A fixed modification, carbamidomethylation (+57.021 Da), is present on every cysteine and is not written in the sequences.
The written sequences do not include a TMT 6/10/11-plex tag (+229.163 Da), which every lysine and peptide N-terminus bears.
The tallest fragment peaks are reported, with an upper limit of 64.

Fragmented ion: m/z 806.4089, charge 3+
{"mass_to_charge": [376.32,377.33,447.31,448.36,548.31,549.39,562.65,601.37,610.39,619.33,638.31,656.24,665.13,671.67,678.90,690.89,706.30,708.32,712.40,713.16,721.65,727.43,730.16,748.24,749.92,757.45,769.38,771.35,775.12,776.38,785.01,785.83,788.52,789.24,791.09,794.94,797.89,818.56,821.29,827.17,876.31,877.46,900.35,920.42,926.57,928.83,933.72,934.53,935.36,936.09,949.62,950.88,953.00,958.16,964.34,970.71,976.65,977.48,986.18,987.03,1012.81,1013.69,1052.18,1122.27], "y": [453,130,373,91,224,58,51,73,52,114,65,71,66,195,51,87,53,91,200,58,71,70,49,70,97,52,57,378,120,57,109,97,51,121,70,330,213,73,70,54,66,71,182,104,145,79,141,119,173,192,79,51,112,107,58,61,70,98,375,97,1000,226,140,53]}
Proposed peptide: QCTMASFDGTLVEEATAK
Confidence: high, 99%
Modified residues: only the fixed ones | Intensity explained: 48% | Taxon: Paratrimastix pyriformis | Observed mass: 2416.205 Da | Residues whose order the peaks leave open: Q1-A5, S6-L11, E13-A15
Explained peaks: 376.32: y1+, 377.33: y1+ 13C, 447.31: y2+, 448.36: y2+ 13C, 548.31: y3+, 549.39: y3+ 13C, 619.33: b3+ or y4+, 712.40: b11-H2O++, 771.35: b12++, 821.29: b5+, 877.46: y6+, 900.35: y15++ or b14++, 926.57: b15-H2O++, 935.36: b15++, 976.65: y7+, 986.18: b16++, 1012.81: b17-H2O++

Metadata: Sample origin: Paratrimastix pyriformis. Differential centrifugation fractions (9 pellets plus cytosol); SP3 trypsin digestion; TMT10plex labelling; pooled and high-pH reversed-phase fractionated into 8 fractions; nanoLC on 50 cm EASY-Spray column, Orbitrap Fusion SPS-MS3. The sample: material: cells; tmt channels: differential centrifugation subcellular fractions (LOPIT). Digestion: trypsin. Spectra were recorded on Orbitrap Fusion using CID fragmentation. Low-resolution MS/MS; allow 0.5 m/z on fragment masses.